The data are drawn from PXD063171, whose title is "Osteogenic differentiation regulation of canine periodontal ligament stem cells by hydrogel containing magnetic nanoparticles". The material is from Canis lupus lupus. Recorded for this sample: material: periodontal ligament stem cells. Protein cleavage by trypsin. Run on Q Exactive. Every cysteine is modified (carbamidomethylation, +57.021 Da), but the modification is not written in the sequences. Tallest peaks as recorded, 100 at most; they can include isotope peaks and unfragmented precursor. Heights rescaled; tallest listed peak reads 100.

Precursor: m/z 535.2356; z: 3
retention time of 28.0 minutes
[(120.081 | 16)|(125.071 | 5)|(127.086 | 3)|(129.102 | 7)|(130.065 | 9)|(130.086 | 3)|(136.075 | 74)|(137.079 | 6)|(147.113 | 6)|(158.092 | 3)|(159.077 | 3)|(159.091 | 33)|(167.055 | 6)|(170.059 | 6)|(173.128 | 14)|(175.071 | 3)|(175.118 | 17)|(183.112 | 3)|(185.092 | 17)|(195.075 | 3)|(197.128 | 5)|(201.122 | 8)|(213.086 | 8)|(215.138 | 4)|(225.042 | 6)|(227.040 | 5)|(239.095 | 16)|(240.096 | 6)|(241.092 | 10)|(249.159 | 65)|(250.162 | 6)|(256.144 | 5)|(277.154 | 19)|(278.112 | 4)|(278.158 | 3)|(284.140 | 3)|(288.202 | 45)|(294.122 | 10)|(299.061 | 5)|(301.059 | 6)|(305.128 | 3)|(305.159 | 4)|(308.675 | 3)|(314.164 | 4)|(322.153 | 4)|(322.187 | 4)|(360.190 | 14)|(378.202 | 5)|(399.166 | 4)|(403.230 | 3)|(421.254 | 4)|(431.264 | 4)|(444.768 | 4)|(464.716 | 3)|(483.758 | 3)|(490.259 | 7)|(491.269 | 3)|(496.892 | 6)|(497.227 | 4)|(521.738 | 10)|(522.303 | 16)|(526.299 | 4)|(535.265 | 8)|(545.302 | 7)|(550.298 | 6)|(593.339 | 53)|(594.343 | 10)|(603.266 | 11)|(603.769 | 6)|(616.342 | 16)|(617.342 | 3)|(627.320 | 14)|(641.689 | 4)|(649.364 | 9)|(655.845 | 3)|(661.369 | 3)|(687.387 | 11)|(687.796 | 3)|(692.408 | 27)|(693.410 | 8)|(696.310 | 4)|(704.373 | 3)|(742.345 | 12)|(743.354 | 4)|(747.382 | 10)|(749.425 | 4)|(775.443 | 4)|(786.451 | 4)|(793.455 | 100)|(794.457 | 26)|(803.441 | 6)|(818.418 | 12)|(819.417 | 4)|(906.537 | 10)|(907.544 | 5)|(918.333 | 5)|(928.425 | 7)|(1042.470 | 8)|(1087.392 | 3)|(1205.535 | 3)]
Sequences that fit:
1. DPWYNWDHSDLR	99%
Elemental formula: C73H94N20O22; Calculated monoisotopic mass: 1602.6852 Da; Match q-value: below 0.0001; Measured neutral mass: 1602.685 Da; Order not fixed by the main ion series: none
Ions assigned: 136.075 is imm. Y, 137.079 is imm. Y iso1, 158.092 is y1-NH3, 159.091 is imm. W, 175.118 is y1, 185.092 is a2, 195.075 is b2-H2O, 213.086 is b2, 288.202 is y2, 305.159 is y5-H2O(2+), 314.164 is y5(2+), 399.166 is b3, 403.230 is y3, 464.716 is y7(2+), 490.259 is y4, 496.892 is y11(3+), 497.227 is y11(3+) iso1, 521.738 is y8(2+), 603.266 is y9(2+), 603.769 is y9(2+) iso1, 627.320 is y5, 687.796 is y10-NH3(2+), 696.310 is y10(2+), 742.345 is y6, 743.354 is y6 iso1, 928.425 is y7, 1042.470 is y8, 1205.535 is y9